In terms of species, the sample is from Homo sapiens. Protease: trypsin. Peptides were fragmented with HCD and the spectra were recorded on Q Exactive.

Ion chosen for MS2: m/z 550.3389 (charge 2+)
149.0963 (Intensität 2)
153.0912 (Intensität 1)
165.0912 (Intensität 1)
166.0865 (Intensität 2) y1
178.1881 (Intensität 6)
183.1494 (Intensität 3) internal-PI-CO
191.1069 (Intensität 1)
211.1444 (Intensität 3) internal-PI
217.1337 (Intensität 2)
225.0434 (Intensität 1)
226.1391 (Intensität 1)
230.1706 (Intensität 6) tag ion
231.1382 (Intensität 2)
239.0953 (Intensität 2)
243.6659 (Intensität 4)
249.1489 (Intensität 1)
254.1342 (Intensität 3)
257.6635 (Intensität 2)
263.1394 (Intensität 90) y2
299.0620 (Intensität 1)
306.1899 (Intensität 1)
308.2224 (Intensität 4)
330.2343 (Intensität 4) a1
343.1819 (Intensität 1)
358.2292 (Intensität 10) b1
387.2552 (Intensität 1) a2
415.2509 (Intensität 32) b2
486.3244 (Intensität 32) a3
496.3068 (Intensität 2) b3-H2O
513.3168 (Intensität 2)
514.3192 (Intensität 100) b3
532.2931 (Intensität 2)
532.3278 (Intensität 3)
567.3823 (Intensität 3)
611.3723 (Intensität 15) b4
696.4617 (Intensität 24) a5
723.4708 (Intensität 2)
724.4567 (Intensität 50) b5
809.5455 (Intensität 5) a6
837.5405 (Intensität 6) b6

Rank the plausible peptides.
  [TMT6plex]-QGVPIIPF - 0.99